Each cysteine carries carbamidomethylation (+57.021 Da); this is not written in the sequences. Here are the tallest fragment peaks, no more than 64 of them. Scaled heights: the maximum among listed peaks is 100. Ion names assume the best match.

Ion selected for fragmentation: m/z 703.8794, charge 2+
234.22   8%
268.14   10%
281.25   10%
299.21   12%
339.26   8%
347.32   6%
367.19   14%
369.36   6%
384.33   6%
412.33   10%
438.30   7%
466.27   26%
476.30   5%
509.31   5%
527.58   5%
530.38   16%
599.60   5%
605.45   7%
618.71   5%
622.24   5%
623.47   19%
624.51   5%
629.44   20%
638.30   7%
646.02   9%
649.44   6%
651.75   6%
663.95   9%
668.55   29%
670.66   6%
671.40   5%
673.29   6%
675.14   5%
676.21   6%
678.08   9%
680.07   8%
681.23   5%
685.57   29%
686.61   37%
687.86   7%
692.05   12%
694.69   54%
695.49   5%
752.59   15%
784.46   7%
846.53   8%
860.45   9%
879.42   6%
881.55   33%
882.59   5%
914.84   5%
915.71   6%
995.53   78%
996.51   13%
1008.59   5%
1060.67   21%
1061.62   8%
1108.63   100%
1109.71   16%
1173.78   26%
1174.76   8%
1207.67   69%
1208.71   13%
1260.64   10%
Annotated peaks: 234.22 y2 | 347.32 y3 | 476.30 y4 | 623.47 y5 | 752.59 y6 | 881.55 y7 | 995.53 y8 | 1108.63 y9 | 1207.67 y10 | 668.55 y11++ | 299.21 b3 | 412.33 b4 | 784.46 b7 | 1060.67 b9 | 1173.78 b10 | 1260.64 b11 | 605.45 y5-H2O | 281.25 b3-H2O | 509.31 b5-NH3 | 638.30 b6-NH3 | 384.33 a4 | 694.69 precursor-H2O++ | 624.51 y5 isotope | 882.59 y7 isotope | 996.51 y8 isotope | 1061.62 b9 isotope | 1109.71 y9 isotope | 1174.76 b10 isotope | 1208.71 y10 isotope
What it could be:
* AKVINEEFEISK (prob. 99%)
Mods: none
Calculated mass: 1405.7453 Da
Precursor mass error: -0.7 ppm
Cleavages seen: 11 of 11
From protein: Probable malate:quinone oxidoreductase 2 (mqo2, P65424)
Position in protein: 80-91
Measured neutral mass: 1405.744 Da
Order not fixed by the main ion series: none

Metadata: The specimen is from Staphylococcus aureus subsp. aureus str. Newman. Protease used: trypsin. Fragmentation technique: CID. Fragment m/z values are accurate only to about 0.5.